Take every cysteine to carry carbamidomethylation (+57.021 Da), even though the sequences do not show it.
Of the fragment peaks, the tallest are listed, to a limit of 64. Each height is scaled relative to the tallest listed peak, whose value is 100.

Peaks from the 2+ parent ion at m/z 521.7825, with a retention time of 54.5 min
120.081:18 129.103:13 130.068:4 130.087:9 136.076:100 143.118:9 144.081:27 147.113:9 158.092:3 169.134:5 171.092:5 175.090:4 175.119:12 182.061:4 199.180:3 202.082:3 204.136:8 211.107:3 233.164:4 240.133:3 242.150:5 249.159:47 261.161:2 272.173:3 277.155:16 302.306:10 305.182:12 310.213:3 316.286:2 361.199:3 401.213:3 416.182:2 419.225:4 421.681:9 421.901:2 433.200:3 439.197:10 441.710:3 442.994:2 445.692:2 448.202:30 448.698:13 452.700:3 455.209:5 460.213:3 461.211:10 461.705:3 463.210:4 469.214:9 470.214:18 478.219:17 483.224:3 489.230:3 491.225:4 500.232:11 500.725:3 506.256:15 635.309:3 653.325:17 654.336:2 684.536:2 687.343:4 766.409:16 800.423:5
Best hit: YLLFSNTGK
Estimated confidence: very high, 99%
Runners-up: n/a
Modified residues: none | Precursor mass error: +0.9 ppm | Intensity explained: 51% | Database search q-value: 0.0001 | Source protein: Amine oxidase (Aoc1l3, Q6WIZ7) | Position in protein: 677-685 | Observed mass: 1041.550 Da | Order taken from the database: Y1-L2
Annotated peaks: 120.081 immonium F, 129.103 y1-H2O, 130.087 y1-NH3, 136.076 immonium Y, 147.113 y1, 202.082 internal SN, 204.136 y2, 233.164 internal LF-CO, 249.159 a2, 261.161 internal LF, 277.155 b2, 305.182 y3, 401.213 y4-H2O, 419.225 y4, 489.230 y5-NH3, 506.256 y5, 635.309 y6-H2O, 653.325 y6, 766.409 y7

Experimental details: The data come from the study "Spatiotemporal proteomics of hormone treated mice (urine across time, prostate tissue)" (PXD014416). The sample was prepared from Mus musculus. Proteins were subjected to digestion with trypsin. Recorded with HCD fragmentation (instrument: Q Exactive).